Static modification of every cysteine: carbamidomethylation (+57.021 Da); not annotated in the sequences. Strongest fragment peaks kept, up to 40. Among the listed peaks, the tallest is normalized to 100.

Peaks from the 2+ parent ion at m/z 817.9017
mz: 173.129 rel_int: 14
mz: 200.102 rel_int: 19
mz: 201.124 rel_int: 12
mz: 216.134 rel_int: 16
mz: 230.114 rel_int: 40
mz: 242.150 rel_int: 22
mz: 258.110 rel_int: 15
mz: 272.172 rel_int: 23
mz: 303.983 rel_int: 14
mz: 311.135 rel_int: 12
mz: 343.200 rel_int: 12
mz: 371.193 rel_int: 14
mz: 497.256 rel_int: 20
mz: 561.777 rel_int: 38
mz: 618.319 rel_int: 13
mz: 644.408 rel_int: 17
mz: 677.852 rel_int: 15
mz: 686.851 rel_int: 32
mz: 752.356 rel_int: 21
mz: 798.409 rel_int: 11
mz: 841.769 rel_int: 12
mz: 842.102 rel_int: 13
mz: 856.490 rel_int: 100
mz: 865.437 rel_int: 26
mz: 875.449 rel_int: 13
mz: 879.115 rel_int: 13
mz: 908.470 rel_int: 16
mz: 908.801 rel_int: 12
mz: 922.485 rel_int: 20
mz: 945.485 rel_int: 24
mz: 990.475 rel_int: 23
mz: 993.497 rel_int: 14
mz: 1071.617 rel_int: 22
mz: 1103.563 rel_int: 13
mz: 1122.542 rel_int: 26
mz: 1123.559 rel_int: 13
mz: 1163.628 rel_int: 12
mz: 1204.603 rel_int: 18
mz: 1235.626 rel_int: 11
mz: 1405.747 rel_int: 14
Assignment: FDPATLDEEESRLL
Match probability: 0.90
Other contenders: none found
Formula: C71H111N17O27
Precursor mass error: +3.2 ppm
Share of listed intensity explained: 17%
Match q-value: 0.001
Source protein: Calcitonin receptor-stimulating peptide 1 (CRSP1, Q75V95)
Measured neutral mass: 1633.789 Da
Assignments: 686.851: y12^2+, 990.475: y8, 752.356: b13^2+, 1204.603: y10, 677.852: y12-H2O^2+, 1103.563: y9, 875.449: y7

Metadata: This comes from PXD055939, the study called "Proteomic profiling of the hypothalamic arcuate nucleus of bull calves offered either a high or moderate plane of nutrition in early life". The material is from Bos taurus. Conditions of this sample: material: hypothalamic arcuate nucleus. Digestion enzyme: trypsin. Which instrument and fragmentation? Q Exactive HF and HCD.